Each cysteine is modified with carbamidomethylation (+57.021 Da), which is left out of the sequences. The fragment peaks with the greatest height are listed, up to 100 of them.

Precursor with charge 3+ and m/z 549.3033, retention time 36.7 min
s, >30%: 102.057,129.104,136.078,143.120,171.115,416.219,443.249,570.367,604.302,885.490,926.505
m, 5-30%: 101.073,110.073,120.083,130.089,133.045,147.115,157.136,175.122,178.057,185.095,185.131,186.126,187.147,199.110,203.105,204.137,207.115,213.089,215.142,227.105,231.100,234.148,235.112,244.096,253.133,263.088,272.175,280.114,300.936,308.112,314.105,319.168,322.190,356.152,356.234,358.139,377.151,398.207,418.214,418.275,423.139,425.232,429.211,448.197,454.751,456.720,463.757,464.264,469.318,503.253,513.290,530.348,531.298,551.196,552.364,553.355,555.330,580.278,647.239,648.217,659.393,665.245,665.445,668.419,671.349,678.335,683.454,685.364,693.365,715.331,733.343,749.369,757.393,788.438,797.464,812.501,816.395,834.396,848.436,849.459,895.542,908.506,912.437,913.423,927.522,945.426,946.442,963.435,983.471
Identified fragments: 147.12 -> y1 | 204.14 -> y2 | 319.17 -> y3 | 416.22 -> y4 | 503.25 -> y5 | 604.30 -> y6 | 733.34 -> y7 | 834.40 -> y8 | 963.44 -> y9 | 356.23 -> b3 | 469.32 -> b4 | 570.37 -> b5 | 683.45 -> b6 | 812.50 -> b7 | 129.10 -> y1-H2O | 130.09 -> y1-NH3 | 186.13 -> y2-H2O | 398.21 -> y4-H2O | 715.33 -> y7-H2O | 945.43 -> y9-H2O | 120.08 -> b2-H2O²⁺ | 665.45 -> b6-H2O | 895.54 -> b8-H2O | 513.29 -> b9-NH3²⁺ | 101.07 -> immonium Q | 102.06 -> immonium E
Matches:
#1 KQVLTIETETSPDGK [99%]
Bonds covered: 12 of 14
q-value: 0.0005
Source protein: DnaD domain-containing protein (RAK27_17670, A0AAW9JXY4)
Further peaks fit a co-eluting peptide: CFDQNVPEEINRK [z=3] - 308.11 -> b2 | 423.14 -> b3 | 530.35 -> y4 | 551.20 -> b4 | 659.39 -> y5 | 665.25 -> b5 | 788.44 -> y6 | 885.49 -> y7

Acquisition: Sample details: material: bacterial cells; medium: meat simulation medium; time: exponential growth phase. Protease: trypsin. Fragmentation: HCD; instrument: Q Exactive HF-X.